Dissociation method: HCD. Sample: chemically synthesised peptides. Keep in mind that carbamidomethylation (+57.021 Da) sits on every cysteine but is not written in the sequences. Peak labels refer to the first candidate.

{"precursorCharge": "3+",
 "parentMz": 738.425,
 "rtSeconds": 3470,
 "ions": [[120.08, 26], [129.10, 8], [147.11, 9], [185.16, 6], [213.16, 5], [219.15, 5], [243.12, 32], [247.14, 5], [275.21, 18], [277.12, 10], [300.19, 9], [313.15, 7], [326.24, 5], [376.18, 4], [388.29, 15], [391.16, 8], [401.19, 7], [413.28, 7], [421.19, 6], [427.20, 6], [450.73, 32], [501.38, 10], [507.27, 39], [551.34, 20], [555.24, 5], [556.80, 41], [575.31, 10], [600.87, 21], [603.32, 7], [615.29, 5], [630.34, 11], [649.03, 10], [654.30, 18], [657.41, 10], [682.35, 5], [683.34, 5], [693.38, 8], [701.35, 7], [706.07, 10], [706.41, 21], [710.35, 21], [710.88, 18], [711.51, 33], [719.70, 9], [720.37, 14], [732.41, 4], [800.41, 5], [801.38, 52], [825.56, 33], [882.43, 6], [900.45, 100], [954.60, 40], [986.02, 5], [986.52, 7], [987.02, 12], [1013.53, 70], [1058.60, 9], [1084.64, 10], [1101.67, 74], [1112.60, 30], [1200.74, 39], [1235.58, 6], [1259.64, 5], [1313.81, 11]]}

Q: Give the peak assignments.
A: 120.08 [F immonium]; 129.10 [y1-H2O]; 147.11 [y1]; 185.16 [internal VI-CO]; 213.16 [internal VI]; 219.15 [internal VF-CO]; 247.14 [internal VF]; 275.21 [y2]; 277.12 [internal FE]; 376.18 [internal VFE]; 388.29 [y3]; 391.16 [internal FEN]; 413.28 [y7++]; 501.38 [y4]; 551.34 [y9++]; 555.24 [b6]; 600.87 [y10++]; 654.30 [b7]; 657.41 [y11++]; 706.07 [y19+++]; 706.41 [y19+++ isotope]; 711.51 [y6]; 801.38 [b8]; 825.56 [y7]; 882.43 [b9-H2O]; 900.45 [b9]; 954.60 [y8]; 1013.53 [b10]; 1058.60 [y19++]; 1084.64 [y9-NH3]; 1101.67 [y9]; 1112.60 [b11]; 1200.74 [y10]; 1313.81 [y11]

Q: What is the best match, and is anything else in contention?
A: PPSTGDVFVIVFENPIIIKK
Conf.: 99%